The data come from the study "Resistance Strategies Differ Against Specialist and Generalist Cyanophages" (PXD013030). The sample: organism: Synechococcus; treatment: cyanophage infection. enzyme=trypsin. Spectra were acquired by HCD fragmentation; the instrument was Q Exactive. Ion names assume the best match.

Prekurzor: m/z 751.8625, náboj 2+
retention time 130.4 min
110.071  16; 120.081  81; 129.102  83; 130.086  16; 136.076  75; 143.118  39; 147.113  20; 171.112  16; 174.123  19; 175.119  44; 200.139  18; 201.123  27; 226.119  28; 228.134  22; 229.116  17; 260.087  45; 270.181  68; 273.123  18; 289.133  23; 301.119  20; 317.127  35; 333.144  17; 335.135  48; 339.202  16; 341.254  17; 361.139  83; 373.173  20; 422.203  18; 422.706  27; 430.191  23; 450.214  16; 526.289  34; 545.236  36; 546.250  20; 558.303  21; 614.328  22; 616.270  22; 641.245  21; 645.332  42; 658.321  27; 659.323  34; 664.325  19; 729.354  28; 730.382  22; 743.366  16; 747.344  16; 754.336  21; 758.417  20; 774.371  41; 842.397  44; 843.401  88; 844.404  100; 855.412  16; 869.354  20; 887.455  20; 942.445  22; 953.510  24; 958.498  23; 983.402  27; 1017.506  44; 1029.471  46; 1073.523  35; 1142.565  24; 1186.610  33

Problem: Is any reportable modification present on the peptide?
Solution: Yes, list carbamidomethylation on the N-terminus and carbamidomethylation on C2.

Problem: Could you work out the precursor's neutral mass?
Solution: The neutral mass is 1501.710 Da, from (m/z − 1.00728) × 2.

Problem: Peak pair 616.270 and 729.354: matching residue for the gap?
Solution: For a gap of 113.084, the match is leucine or isoleucine (L/I), with residue mass 113.084.

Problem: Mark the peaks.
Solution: [(175.119, "y1 +R"), (558.303, "y6"), (645.332, "y7 +S"), (774.371, "y8 +E"), (887.455, "y9 +L"), (958.498, "y10 +A"), (1073.523, "y11 +D"), (1186.610, "y12 +L"), (317.127, "b2 +(+57.02)-VC(+57.02)"), (545.236, "b4 +LD"), (616.270, "b5 +A"), (729.354, "b6 +L"), (129.102, "a1"), (289.133, "a2"), (743.366, "prec-NH3 2+")]

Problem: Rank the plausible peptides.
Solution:
* (+57.02)-VC(+57.02)LDALESPAASGR (90%)

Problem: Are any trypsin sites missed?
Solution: None present.